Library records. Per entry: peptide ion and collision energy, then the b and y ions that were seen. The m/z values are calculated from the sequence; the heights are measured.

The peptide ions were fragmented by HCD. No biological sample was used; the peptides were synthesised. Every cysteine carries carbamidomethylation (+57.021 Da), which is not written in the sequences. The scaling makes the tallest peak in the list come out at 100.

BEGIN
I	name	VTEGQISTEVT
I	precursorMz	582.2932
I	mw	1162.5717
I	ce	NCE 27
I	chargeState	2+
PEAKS
- 120.066=100 = y1+
- 201.123=29 = b2+
- 219.134=46 = y2+
- 330.166=13 = b3+
- 348.177=6 = y3+
- 515.246=33 = b5+
- 536.256=9 = y5+
- 628.330=46 = b6+
- 649.340=5 = y6+
- 715.362=17 = b7+
- 816.410=17 = b8+
- 945.452=81 = b9+
- 1044.521=16 = b10+
END

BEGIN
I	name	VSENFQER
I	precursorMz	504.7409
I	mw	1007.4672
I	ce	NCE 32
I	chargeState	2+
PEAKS
- 175.119=16 = y1+
- 187.108=17 = b2+
- 290.148=1 = y4++
- 304.162=12 = y2+
- 432.220=19 = y3+
- 455.207=1 = y7++
- 579.289=28 = y4+
- 693.331=57 = y5+
- 822.374=60 = y6+
- 834.363=1 = b7+
- 909.406=100 = y7+
END

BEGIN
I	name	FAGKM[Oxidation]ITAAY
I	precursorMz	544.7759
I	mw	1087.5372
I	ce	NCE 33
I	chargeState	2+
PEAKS
- 182.081=100 = y1+
- 219.113=19 = b2+
- 253.118=40 = y2+
- 276.134=3 = b3+
- 324.155=2 = y3+
- 383.202=8 = b7++
- 404.229=4 = b4+
- 418.720=10 = b8++
- 454.239=2 = b9++
- 551.265=8 = b5+
- 664.349=10 = b6+
- 765.396=9 = b7+
- 836.433=22 = b8+
- 870.439=7 = y8+
- 907.471=9 = b9+
- 941.476=4 = y9+
END

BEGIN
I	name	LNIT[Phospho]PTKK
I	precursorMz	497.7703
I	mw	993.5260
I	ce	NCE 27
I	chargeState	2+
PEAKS
- 147.113=19 = y1+
- 228.134=100 = b2+
- 275.208=6 = y2+
- 341.218=9 = b3+
- 376.255=3 = y3+
- 384.207=11 = y6++
- 441.228=51 = y7++
- 473.308=61 = y4+
- 522.232=2 = b4+
- 654.322=31 = y5+
- 767.406=74 = y6+
- 848.428=8 = b7+
- 881.449=39 = y7+
END

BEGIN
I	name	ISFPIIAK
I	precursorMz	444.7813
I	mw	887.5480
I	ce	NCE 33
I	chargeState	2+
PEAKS
- 147.113=20 = y1+
- 201.123=100 = b2+
- 218.150=21 = y2+
- 271.189=15 = y5++
- 331.234=46 = y3+
- 344.723=5 = y6++
- 444.318=12 = y4+
- 445.245=20 = b4+
- 541.371=93 = y5+
- 558.329=7 = b5+
- 671.413=2 = b6+
- 688.439=40 = y6+
- 775.471=64 = y7+
END

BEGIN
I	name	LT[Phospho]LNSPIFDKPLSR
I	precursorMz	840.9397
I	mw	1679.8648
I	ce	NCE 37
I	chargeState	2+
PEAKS
- 175.119=8 = y1+
- 262.151=5 = y2+
- 295.105=2 = b2+
- 375.235=2 = y3+
- 408.189=8 = b3+
- 431.743=3 = y7++
- 472.288=45 = y4+
- 488.285=2 = y8++
- 536.811=26 = y9++
- 580.327=13 = y10++
- 600.383=87 = y5+
- 637.349=4 = y11++
- 693.891=2 = y12++
- 715.410=23 = y6+
- 862.478=43 = y7+
- 975.562=18 = y8+
- 1072.615=100 = y9+
- 1159.647=33 = y10+
- 1273.690=25 = y11+
- 1386.774=4 = y12+
END

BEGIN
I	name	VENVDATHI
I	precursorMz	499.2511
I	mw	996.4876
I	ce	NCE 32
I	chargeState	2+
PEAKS
- 132.102=5 = y1+
- 229.118=85 = b2+
- 269.161=100 = y2+
- 328.174=1 = y6++
- 343.161=34 = b3+
- 370.208=39 = y3+
- 441.246=31 = y4+
- 556.273=80 = y5+
- 655.341=29 = y6+
- 769.384=90 = y7+
- 898.427=34 = y8+
END

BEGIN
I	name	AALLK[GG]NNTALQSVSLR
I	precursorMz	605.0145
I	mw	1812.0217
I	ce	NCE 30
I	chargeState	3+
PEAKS
- 143.081=17 = b2+
- 175.119=12 = y1+
- 256.166=46 = b3+
- 288.203=6 = y2+
- 345.201=2 = y6++
- 369.250=6 = b4+
- 375.235=31 = y3+
- 401.743=4 = y7++
- 470.764=3 = b8++
- 474.303=26 = y4+
- 506.283=2 = b9++
- 561.336=100 = y5+
- 611.388=8 = b5+
- 689.394=86 = y6+
- 722.897=20 = y12++
- 725.430=2 = b6+
- 779.439=12 = y13++
- 802.478=58 = y7+
- 835.981=4 = y14++
- 839.473=2 = b7+
- 871.500=2 = y15++
- 873.515=32 = y8+
- 940.521=2 = b8+
- 974.563=8 = y9+
- 1011.558=12 = b9+
- 1088.606=6 = y10+
- 1124.642=3 = b10+
- 1202.649=9 = y11+
END

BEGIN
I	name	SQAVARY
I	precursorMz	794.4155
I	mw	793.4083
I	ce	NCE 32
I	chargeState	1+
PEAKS
- 182.081=4 = y1+
- 216.098=42 = b2+
- 287.135=100 = b3+
- 338.182=4 = y2+
- 386.203=23 = b4+
- 409.219=6 = y3+
- 457.241=6 = b5+
- 508.288=3 = y4+
- 613.342=22 = b6+
END

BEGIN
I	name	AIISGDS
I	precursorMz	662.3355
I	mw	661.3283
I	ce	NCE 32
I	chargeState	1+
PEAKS
- 106.050=4 = y1+
- 185.128=100 = b2+
- 221.077=28 = y2+
- 278.098=10 = y3+
- 298.213=37 = b3+
- 365.130=45 = y4+
- 385.245=17 = b4+
- 442.266=2 = b5+
- 478.214=35 = y5+
- 557.293=5 = b6+
- 591.298=2 = y6+
END

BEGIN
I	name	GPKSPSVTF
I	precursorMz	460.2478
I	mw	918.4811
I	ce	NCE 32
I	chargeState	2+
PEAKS
- 155.081=7 = b2+
- 166.086=100 = y1+
- 267.134=72 = y2+
- 277.650=1 = b6++
- 283.176=15 = b3+
- 370.208=14 = b4+
- 377.708=13 = b8++
- 453.234=1 = y4+
- 467.261=2 = b5+
- 554.293=25 = b6+
- 637.319=4 = y6+
- 653.362=67 = b7+
- 754.409=21 = b8+
- 765.414=2 = y7+
END